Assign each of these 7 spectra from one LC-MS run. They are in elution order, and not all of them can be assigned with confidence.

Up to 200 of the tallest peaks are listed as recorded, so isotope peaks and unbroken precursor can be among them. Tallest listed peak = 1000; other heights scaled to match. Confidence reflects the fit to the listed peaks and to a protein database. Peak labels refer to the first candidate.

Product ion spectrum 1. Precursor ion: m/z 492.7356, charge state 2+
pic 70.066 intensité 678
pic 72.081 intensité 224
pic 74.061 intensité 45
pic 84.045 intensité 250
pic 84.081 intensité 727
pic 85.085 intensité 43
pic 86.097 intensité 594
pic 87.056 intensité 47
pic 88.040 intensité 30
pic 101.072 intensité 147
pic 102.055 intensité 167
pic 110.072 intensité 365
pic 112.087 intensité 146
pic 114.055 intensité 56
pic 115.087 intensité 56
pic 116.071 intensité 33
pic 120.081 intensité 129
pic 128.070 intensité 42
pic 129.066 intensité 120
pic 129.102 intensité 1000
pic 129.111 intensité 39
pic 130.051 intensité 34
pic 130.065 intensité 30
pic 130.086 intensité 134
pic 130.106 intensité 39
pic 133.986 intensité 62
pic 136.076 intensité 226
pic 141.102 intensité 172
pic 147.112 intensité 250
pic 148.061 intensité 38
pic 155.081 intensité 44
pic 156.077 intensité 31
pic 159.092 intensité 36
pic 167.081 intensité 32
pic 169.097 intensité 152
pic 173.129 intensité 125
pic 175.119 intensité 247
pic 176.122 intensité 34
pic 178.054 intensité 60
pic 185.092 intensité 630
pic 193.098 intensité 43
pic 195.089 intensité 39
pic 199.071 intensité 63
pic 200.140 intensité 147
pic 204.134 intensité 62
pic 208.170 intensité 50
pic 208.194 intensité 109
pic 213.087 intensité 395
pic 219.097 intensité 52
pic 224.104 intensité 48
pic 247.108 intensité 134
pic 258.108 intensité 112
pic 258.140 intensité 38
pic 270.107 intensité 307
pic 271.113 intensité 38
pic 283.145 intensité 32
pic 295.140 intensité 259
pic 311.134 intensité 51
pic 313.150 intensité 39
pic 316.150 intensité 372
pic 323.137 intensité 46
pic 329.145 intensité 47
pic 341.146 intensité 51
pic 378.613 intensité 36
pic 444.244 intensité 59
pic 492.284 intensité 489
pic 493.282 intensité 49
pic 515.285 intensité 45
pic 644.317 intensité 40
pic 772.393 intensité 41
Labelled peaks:
  148.061 y1
  219.097 y2
  316.150 y3
  444.244 y4
  515.285 y5
  258.140 y5++
  644.317 y6
  772.393 y8
  213.087 b2
  270.107 b3
  341.146 b4
  130.051 y1-H2O
  323.137 b4-H2O
  185.092 a2
  313.150 a4
  258.108 internal-GAE
  329.145 internal-GAEA
  70.066 imm P
  84.045 imm E-H2O
  84.081 imm K-NH3
  88.040 imm D
  102.055 imm E
  85.085 imm K-NH3 isotope
  271.113 b3 isotope
Top candidate: (+26.02)-ADGAEAKPAE 85%

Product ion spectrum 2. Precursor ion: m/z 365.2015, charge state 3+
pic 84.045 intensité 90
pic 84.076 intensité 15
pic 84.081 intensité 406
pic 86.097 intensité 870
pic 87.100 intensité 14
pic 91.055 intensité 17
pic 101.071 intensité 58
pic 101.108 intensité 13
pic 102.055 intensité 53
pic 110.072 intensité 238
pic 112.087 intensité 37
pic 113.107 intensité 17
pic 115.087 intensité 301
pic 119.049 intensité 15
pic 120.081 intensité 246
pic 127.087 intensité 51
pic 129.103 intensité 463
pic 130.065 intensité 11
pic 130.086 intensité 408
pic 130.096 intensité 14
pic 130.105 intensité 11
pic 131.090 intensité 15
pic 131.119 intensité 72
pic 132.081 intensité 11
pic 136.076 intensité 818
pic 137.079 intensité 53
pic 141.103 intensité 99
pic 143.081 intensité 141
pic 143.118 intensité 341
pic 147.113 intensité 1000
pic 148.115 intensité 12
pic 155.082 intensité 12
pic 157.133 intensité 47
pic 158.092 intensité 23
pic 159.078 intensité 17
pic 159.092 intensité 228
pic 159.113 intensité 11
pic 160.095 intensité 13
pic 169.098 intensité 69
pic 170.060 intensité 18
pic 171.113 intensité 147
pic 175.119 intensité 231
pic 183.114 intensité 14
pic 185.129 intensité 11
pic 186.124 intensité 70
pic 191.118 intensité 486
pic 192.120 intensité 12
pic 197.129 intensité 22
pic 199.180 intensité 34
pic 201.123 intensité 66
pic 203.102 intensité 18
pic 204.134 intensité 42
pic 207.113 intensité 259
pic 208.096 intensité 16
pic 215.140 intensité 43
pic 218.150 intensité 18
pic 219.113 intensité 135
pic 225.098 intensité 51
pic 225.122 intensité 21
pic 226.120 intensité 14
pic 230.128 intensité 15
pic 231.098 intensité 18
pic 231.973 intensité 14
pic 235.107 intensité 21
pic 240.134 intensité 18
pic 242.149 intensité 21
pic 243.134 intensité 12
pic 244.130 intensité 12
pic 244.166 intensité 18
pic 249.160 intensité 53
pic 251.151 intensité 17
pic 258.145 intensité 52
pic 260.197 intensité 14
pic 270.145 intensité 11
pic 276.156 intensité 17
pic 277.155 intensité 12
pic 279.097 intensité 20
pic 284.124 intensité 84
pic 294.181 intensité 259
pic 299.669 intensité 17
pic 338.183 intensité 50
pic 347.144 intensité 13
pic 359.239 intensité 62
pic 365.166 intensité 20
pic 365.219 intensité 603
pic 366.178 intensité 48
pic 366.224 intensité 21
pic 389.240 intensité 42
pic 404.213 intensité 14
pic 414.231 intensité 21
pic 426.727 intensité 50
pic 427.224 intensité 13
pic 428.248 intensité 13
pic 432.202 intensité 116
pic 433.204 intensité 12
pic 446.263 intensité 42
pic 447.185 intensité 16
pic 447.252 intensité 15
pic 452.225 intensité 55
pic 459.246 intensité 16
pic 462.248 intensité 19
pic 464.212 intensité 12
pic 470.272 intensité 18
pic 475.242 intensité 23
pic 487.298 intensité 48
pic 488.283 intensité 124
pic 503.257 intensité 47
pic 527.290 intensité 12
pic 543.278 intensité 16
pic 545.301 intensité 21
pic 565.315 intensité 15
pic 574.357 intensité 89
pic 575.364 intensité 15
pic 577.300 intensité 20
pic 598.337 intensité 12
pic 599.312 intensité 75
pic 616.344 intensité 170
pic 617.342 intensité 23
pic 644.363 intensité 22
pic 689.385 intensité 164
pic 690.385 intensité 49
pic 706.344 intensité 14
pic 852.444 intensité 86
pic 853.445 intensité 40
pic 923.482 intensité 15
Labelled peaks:
  147.113 y1
  276.156 y2
  389.240 y3
  574.357 y4
  689.385 y5
  852.444 y6
  426.727 y6++
  923.482 y7
  462.248 y7++
  171.113 b2
  242.149 b3
  129.103 y1-H2O
  130.086 y1-NH3
  258.145 y2-H2O
  143.118 a2
  115.087 internal-AA-CO
  143.081 internal-AA
  207.113 internal-AY-CO
  215.140 internal-LE-CO
  225.122 internal-LE-H2O
  235.107 internal-AY
  243.134 internal-LE
  279.097 internal-YD
  428.248 internal-K(+57.02)LE
  464.212 internal-YDK(+57.02)
  543.278 internal-DK(+57.02)LE
  577.300 internal-YDK(+57.02)L
  84.045 imm E-H2O
  84.081 imm K-NH3
  86.097 imm L/I
  101.108 imm K
  102.055 imm E
  136.076 imm Y
  87.100 imm L/I isotope
  131.090 y1-NH3 isotope
  137.079 imm Y isotope
  148.115 y1 isotope
  575.364 y4 isotope
  690.385 y5 isotope
  853.445 y6 isotope
Top candidate: VAAYDK(+57.02)LEK 70%

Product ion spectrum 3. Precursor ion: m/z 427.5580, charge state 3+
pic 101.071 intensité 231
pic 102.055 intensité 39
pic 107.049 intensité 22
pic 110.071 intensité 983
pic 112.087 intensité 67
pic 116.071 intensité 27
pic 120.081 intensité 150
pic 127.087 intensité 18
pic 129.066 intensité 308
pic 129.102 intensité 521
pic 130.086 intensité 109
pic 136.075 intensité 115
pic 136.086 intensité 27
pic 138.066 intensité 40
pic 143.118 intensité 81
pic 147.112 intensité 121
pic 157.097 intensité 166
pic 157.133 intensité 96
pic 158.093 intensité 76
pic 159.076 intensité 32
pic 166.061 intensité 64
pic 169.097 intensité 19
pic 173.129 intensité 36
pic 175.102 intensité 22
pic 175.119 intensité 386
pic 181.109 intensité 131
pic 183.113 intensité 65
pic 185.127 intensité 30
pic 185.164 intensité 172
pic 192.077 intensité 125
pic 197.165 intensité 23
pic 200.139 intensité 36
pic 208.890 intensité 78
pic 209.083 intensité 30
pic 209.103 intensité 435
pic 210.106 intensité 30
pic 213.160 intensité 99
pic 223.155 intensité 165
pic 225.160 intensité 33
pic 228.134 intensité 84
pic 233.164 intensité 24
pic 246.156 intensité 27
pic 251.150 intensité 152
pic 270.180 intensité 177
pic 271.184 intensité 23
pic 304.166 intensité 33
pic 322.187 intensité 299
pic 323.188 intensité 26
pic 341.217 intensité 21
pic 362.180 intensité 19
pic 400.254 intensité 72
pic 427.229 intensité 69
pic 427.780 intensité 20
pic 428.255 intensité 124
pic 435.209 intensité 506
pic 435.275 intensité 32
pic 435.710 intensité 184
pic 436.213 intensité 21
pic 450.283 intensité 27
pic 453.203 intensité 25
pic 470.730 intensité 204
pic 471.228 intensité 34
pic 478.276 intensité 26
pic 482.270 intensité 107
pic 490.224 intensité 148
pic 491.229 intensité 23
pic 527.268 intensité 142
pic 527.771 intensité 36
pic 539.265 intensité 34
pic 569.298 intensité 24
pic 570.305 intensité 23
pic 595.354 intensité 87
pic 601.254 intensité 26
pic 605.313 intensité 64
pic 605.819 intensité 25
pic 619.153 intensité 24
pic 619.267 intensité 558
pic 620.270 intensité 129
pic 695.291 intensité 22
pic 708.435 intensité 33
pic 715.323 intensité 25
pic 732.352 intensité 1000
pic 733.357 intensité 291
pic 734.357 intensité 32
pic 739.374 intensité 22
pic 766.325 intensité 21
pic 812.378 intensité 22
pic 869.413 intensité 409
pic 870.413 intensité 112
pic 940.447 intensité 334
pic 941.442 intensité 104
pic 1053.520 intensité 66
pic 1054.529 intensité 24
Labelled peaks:
  175.119 y1
  490.224 y3
  619.267 y4
  732.352 y5
  869.413 y6
  435.209 y6++
  940.447 y7
  470.730 y7++
  1053.520 y8
  527.268 y8++
  605.313 y10++
  129.066 b2
  228.134 b3
  341.217 b4
  158.093 y1-NH3
  601.254 y4-H2O
  715.323 y5-NH3
  101.071 a2
  200.139 a3
  129.102 internal-GV-CO
  157.097 internal-GV
  157.133 internal-LA-CO
  181.109 internal-AH-CO
  185.127 internal-LA
  185.164 internal-VL-CO
  209.103 internal-AH
  213.160 internal-VL
  223.155 internal-HL-CO
  251.150 internal-HL
  270.180 internal-GVL
  322.187 internal-LAH
  102.055 imm E
  110.071 imm H
  112.087 imm R-NH3
  210.106 internal-AH isotope
  271.184 internal-GVL isotope
  323.188 internal-LAH isotope
  435.710 y6++ isotope
  436.213 y6++ 2nd isotope
  471.228 y7++ isotope
  491.229 y3 isotope
  527.771 y8++ isotope
  605.819 y10++ isotope
  620.270 y4 isotope
  733.357 y5 isotope
  734.357 y5 2nd isotope
  870.413 y6 isotope
  1054.529 y8 isotope
Top candidate: AGVLAHLEE(+57.02)ER 60% or AGVLAHLEEE(+57.02)R 10%

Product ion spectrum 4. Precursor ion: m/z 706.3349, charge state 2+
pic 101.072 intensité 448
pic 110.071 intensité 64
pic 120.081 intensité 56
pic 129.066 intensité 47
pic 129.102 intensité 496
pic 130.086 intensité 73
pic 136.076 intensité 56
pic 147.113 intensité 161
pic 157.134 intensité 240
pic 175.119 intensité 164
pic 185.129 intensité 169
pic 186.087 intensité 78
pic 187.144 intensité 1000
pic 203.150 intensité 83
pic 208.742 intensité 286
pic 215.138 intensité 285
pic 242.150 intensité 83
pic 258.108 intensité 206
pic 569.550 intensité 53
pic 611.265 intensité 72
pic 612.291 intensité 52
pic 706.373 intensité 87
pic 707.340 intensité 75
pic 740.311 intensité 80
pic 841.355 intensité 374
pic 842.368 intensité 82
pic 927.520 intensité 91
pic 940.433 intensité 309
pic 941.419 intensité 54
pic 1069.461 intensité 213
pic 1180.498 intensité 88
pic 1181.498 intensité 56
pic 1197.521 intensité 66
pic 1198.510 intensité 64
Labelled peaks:
  147.113 y1
  611.265 y5
  740.311 y6
  841.355 y7
  940.433 y8
  1069.461 y9
  1197.521 y10
  215.138 b2
  129.102 y1-H2O
  130.086 y1-NH3
  1180.498 y10-NH3
  187.144 a2
  242.150 internal-LQ
  258.108 internal-QE
  101.072 imm Q
  1181.498 y10-NH3 isotope
Top candidate: TLQEVTEM(+31.99)DSVK 85%

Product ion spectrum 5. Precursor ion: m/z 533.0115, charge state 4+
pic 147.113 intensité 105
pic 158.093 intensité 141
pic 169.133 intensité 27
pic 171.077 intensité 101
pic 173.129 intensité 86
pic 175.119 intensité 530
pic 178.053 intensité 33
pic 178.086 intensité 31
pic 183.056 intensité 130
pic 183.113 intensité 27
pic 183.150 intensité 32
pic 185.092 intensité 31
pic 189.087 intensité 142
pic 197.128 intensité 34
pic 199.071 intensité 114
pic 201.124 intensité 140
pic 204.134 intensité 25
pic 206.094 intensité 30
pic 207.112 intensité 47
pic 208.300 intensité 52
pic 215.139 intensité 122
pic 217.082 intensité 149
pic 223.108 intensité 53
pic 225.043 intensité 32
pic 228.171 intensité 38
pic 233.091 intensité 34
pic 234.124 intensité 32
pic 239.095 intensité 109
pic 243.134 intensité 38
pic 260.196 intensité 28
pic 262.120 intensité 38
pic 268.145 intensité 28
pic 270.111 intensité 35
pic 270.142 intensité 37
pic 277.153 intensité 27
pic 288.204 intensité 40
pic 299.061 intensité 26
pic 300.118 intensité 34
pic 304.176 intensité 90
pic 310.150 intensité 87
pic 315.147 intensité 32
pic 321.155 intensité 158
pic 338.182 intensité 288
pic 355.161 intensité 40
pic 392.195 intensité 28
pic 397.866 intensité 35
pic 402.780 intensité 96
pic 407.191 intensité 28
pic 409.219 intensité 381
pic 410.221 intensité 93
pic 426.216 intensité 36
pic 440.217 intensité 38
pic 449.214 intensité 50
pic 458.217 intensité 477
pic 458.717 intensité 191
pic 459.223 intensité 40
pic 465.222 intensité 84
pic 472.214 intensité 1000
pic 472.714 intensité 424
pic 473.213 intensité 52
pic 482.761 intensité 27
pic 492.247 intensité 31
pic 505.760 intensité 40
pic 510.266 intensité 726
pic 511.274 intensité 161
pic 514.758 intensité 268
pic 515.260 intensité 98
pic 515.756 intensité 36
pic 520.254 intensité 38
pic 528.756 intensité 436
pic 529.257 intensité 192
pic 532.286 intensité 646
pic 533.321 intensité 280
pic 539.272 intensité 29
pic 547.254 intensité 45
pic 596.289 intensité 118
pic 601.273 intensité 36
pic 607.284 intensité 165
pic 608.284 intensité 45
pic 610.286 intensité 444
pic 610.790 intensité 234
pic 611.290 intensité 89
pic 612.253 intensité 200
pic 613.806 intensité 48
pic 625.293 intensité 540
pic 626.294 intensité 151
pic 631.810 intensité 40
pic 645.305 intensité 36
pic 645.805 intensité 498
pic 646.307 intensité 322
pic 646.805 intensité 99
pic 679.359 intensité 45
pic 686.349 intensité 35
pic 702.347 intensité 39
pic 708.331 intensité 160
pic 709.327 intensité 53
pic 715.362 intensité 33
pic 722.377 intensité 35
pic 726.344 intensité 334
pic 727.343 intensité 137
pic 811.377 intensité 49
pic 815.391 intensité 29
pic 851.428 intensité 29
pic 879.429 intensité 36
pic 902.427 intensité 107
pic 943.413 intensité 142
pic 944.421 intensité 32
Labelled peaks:
  175.119 y1
  338.182 y2
  409.219 y3
  510.266 y4
  625.293 y5
  726.344 y6
  465.222 b3
  612.253 b4
  355.161 b5++
  943.413 b7
  472.214 b7++
  315.147 b7+++
  528.756 b8++
  610.286 b9++
  407.191 b9+++
  645.805 b10++
  702.347 b11++
  158.093 y1-NH3
  321.155 y2-NH3
  392.195 y3-NH3
  607.284 y5-H2O
  708.331 y6-H2O
  189.087 internal-TD-CO
  197.128 internal-IT-H2O
  199.071 internal-TD-H2O
  215.139 internal-IT
  217.082 internal-TD
  277.153 internal-IY
  679.359 internal-PPHIYA
  410.221 y3 isotope
  472.714 b7++ isotope
  473.213 b7++ 2nd isotope
  511.274 y4 isotope
  529.257 b8++ isotope
  608.284 y5-H2O isotope
  610.790 b9++ isotope
  611.290 b9++ 2nd isotope
  626.294 y5 isotope
  646.307 b10++ isotope
  646.805 b10++ 2nd isotope
  709.327 y6-H2O isotope
  727.343 y6 isotope
  944.421 b7 isotope
Top candidate: (+42.01)-RHEM(+15.99)PPHIYAITDTAYR 80%

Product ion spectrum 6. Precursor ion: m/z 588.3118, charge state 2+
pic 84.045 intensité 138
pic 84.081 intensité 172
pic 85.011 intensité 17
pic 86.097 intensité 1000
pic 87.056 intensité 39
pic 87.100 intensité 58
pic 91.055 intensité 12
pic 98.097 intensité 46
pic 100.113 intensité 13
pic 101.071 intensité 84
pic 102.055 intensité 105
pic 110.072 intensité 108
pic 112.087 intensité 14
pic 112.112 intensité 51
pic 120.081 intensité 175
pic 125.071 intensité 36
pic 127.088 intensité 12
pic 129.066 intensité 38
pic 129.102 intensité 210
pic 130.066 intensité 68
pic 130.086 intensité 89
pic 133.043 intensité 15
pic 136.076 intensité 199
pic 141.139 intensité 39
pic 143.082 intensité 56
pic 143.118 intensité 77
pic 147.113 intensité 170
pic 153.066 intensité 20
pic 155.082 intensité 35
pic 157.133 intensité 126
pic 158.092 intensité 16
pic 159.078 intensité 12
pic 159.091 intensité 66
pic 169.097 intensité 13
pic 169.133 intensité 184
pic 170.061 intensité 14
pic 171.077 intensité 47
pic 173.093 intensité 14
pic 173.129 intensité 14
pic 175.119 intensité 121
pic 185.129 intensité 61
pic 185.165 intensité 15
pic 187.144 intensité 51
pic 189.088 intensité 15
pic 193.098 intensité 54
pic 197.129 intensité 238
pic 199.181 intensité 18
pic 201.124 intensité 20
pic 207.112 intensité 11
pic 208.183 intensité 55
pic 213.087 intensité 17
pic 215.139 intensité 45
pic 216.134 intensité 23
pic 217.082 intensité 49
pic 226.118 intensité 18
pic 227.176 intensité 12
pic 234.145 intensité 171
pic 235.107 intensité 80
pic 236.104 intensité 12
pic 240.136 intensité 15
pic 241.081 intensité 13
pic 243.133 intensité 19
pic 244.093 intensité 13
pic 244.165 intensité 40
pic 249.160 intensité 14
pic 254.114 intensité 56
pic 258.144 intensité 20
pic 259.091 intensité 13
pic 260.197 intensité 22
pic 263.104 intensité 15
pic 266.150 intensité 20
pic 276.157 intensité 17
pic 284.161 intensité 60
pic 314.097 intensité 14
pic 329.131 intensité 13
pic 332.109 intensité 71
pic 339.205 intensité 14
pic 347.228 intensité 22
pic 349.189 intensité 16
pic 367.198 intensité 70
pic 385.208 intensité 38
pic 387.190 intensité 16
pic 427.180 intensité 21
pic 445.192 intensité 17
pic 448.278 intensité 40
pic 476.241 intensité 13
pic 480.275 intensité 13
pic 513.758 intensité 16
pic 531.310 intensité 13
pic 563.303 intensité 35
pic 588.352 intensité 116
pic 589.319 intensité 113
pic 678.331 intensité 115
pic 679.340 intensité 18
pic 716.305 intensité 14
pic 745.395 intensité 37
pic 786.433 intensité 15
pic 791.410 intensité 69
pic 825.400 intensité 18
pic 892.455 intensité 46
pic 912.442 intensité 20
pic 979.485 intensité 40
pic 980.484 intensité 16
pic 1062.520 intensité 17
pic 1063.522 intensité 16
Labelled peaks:
  147.113 y1
  234.145 y2
  347.228 y3
  448.278 y4
  563.303 y5
  678.331 y6
  791.410 y7
  892.455 y8
  979.485 y9
  197.129 b2
  284.161 b3
  385.208 b4
  129.102 y1-H2O
  130.086 y1-NH3
  216.134 y2-H2O
  266.150 b3-H2O
  367.198 b4-H2O
  112.112 a1
  169.133 a2
  171.077 internal-ST-H2O
  173.129 internal-IS-CO
  187.144 internal-TI-CO
  189.088 internal-ST
  201.124 internal-IS
  215.139 internal-TI
  217.082 internal-DT
  314.097 internal-DDT-H2O
  332.109 internal-DDT
  445.192 internal-TIDD
  84.081 imm K-NH3
  86.097 imm L/I
  87.100 imm L/I isotope
  679.340 y6 isotope
  980.484 y9 isotope
Top candidate: (+26.02)-IGSTIDDTISK 85%

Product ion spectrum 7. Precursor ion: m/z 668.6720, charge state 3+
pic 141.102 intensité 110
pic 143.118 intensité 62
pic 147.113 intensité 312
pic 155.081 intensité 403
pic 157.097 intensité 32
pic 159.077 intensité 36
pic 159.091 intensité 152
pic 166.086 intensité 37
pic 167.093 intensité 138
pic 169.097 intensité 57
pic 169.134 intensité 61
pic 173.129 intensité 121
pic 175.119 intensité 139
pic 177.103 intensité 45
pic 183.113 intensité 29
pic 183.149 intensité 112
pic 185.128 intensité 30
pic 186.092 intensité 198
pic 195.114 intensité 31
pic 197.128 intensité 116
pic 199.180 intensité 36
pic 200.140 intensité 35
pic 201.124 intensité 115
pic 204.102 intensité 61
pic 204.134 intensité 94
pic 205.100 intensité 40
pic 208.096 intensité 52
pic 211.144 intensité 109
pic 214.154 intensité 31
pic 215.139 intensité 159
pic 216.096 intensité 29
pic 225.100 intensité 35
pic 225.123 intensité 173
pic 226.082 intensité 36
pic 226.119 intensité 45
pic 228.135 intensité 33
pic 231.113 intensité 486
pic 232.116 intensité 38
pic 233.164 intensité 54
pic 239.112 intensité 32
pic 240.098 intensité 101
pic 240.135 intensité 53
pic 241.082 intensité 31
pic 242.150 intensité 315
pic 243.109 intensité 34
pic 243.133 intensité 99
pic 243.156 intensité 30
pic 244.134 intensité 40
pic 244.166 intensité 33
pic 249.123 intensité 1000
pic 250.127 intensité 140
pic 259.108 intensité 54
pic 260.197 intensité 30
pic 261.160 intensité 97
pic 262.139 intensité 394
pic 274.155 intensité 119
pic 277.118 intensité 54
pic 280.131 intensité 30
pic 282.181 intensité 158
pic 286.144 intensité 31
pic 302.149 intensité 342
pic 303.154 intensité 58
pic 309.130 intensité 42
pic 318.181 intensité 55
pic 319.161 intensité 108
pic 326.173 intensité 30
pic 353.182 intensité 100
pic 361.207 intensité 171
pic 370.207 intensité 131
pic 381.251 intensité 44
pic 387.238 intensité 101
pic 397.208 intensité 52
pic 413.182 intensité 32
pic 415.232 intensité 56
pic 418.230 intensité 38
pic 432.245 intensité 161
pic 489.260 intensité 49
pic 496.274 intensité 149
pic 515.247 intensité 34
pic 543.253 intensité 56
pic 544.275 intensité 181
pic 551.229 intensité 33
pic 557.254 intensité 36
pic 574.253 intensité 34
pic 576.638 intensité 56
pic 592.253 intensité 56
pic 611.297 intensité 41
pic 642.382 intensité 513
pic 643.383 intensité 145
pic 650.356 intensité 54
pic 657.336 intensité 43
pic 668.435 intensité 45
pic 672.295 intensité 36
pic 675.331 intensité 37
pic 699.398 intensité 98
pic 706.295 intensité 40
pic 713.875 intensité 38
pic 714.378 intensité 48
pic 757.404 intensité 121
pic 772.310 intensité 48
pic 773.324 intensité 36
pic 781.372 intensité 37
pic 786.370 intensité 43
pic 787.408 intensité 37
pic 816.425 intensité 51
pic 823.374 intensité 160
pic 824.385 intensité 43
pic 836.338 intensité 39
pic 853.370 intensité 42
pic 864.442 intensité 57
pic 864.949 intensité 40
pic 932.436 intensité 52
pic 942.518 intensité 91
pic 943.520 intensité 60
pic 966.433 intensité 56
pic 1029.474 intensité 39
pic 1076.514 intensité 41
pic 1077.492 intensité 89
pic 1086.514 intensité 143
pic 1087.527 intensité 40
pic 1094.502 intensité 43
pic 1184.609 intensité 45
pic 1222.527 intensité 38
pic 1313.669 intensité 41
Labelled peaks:
  147.113 y1
  262.139 y2
  361.207 y3
  432.245 y4
  642.382 y6
  757.404 y7
  942.518 y8
  1184.609 y10
  1313.669 y11
  657.336 y11++
  713.875 y12++
  787.408 y13++
  864.442 y15++
  576.638 y15+++
  277.118 b2
  370.207 y7-H2O++
  259.108 b2-H2O
  413.182 b4-H2O
  249.123 a2
  282.181 internal-PLA
  302.149 internal-FPG
  318.181 internal-GFL
  326.173 internal-DPL
  381.251 internal-PLAV
  397.208 internal-DPLA
  415.232 internal-PGFL
  496.274 internal-PLAVD
  543.253 internal-NQK(+57.02)D
  544.275 internal-PGFLE
  250.127 a2 isotope
  303.154 internal-FPG isotope
  643.383 y6 isotope
  714.378 y12++ isotope
  864.949 y15++ isotope
  943.520 y8 isotope
Top candidate: EFPGFLENQK(+57.02)DPLAVDK 90%

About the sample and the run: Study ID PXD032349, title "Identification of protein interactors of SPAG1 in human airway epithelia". Sample source (organism): Homo sapiens. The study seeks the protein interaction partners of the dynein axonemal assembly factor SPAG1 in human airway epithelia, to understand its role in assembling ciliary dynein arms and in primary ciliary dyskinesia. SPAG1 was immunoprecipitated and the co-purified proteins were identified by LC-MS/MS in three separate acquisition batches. The peptides come from proteins digested with trypsin. Peptides were fragmented with HCD and the spectra were recorded on Q Exactive HF.